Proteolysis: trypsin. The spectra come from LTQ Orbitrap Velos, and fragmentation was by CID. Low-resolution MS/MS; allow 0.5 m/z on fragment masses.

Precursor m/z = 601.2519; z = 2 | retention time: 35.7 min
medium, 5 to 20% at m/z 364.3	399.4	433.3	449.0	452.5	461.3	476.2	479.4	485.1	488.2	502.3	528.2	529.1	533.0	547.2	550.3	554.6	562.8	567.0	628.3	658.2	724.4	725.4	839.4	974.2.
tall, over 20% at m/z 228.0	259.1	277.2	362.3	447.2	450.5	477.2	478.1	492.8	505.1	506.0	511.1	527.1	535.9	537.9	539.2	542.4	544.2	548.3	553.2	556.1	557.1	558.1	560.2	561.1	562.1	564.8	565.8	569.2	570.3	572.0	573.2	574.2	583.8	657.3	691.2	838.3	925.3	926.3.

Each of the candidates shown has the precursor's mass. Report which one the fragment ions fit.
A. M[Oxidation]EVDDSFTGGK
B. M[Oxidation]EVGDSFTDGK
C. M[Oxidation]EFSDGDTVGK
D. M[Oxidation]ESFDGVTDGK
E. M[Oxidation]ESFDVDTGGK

E, namely M[Oxidation]ESFDVDTGGK. The matched b and y ions number 4 for A, 6 for B, 5 for C, 7 for D and 10 for E.

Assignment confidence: very high, 99%
Labelled peaks:
259.1 b2-H2O
277.2 b2
362.3 y4
477.2 y5
511.1 b4
691.2 y7
838.3 y8
839.4 y8 iso1
925.3 y9